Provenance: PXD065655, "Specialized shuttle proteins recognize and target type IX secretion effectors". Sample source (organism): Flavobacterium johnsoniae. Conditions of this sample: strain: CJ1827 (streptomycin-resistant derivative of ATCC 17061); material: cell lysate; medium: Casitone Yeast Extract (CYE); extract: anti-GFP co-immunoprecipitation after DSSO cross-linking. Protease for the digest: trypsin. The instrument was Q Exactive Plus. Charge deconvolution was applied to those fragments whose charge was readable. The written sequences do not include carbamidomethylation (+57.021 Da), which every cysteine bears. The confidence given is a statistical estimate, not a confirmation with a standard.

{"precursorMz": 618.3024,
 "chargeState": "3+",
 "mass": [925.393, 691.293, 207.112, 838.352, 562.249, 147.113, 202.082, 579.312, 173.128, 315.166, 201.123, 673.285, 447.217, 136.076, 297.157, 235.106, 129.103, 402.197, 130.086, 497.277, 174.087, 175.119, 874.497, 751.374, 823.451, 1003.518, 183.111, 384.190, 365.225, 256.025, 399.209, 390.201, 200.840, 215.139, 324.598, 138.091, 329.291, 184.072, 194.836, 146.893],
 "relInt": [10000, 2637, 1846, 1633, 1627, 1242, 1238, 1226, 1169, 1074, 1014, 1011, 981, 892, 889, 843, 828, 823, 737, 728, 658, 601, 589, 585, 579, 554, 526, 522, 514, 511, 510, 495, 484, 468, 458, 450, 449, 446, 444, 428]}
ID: NSLSLVNSISFEDGNEK, 90%; alternatively NSLSLVNSISFEDANDK, 10%
Calculated monoisotopic mass: 1851.8850 Da | Error: +0.2 ppm | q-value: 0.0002 | Protein match: SusC-like TonB-dependent receptor (Fjoh_0403, A5FMY7) | Residues: 359-375 | Species: Flavobacterium johnsoniae | Neutral mass: 1851.885 Da
Matched peaks, taking the likeliest candidate:
y8: 925.39
y6: 691.29
internal SF-CO: 207.11
y7: 838.35
y5: 562.25
y1: 147.11
b2: 202.08
internal SL-CO: 173.13
b3: 315.17
internal SL: 201.12
y6-H2O: 673.29
y4: 447.22
b3-H2O: 297.16
internal SF: 235.11
y1-H2O: 129.10
b4: 402.20
y1-NH3: 130.09
b5-H2O: 497.28
a2: 174.09
internal SL-H2O: 183.11
b4-H2O: 384.19
y3: 390.20
b2-H2O: 184.07